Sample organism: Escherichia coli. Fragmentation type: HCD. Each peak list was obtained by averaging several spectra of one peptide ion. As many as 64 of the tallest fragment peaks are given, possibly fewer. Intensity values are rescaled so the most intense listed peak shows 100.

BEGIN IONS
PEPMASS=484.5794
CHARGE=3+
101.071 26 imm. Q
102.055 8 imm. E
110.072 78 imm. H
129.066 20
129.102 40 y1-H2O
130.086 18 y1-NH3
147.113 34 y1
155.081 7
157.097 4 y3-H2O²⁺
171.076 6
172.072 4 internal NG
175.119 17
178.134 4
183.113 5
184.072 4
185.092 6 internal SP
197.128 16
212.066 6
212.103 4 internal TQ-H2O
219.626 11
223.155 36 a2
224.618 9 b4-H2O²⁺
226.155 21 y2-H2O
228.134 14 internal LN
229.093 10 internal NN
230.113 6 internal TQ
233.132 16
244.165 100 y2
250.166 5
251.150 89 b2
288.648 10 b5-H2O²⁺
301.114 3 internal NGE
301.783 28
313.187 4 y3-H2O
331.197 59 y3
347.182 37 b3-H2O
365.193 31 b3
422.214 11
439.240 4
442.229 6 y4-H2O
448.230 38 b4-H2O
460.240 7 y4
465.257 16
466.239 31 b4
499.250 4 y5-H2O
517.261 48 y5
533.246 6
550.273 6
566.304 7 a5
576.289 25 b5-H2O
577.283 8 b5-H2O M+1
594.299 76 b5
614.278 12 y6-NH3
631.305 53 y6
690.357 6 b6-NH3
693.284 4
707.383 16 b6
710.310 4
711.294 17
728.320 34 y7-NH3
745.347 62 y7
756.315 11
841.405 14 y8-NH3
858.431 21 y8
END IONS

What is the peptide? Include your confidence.
HLNTQLNNGESPK
Estimated confidence: 99%

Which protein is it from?
ADP-L-glycero-D-manno-heptose-6-epimerase (hldD, P67910), residues 187 to 199.

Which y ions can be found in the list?
y1, y2, y3, y4, y5, y6, y7 and y8.